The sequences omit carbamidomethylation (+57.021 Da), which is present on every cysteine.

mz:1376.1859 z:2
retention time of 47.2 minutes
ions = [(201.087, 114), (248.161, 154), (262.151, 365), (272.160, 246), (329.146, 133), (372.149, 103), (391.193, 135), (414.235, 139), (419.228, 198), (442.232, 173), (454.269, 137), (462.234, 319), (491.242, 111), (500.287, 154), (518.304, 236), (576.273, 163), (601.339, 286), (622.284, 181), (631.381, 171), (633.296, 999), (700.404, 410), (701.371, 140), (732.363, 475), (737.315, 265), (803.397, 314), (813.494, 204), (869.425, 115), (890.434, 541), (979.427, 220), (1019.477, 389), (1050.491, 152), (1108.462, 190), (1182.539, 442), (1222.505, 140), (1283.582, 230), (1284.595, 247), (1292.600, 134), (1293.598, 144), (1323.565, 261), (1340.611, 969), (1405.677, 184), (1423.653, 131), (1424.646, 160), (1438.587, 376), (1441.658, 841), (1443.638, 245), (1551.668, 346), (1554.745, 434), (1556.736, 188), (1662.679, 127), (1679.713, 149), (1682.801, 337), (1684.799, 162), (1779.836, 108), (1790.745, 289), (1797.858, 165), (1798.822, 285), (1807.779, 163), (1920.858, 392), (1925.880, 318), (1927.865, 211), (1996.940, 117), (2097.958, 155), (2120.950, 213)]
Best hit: TAVFVLSILQQLDTNENQDMQDTK (99%)
Chemical formula: C117H191N31O43S | Theoretical neutral mass: 2750.3433 Da | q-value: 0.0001 | Observed mass: 2750.357 Da | Order not fixed by the main ion series: T1-V3, S7-I8, N17-Q18, Q21-D22, T23-K24
Annotated peaks: 248.161 (y2), 272.160 (b3), 372.149 (int. ENQ), 419.228 (b4), 491.242 (y4), 500.287 (b5-H2O), 518.304 (b5), 622.284 (y5), 631.381 (b6), 700.404 (b7-H2O), 737.315 (y6), 813.494 (b8-H2O), 979.427 (y8), 1108.462 (y9), 1222.505 (y10), 1323.565 (y11), 1438.587 (y12), 1551.668 (y13), 1662.679 (y14-NH3), 1679.713 (y14), 1790.745 (y15-NH3), 1807.779 (y15), 1920.858 (y16), 2120.950 (y18)

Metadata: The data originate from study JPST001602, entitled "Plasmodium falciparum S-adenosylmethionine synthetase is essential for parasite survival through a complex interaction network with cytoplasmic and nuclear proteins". Sample conditions: organism: Plasmodium falciparum; strain: NF54; extract: streptavidin pull-down of biotinylated proteins; method: nanoLC-MS/MS Orbitrap Exploris 480 DDA positive mode. Proteins were cut into peptides with trypsin. Fragmentation technique: HCD.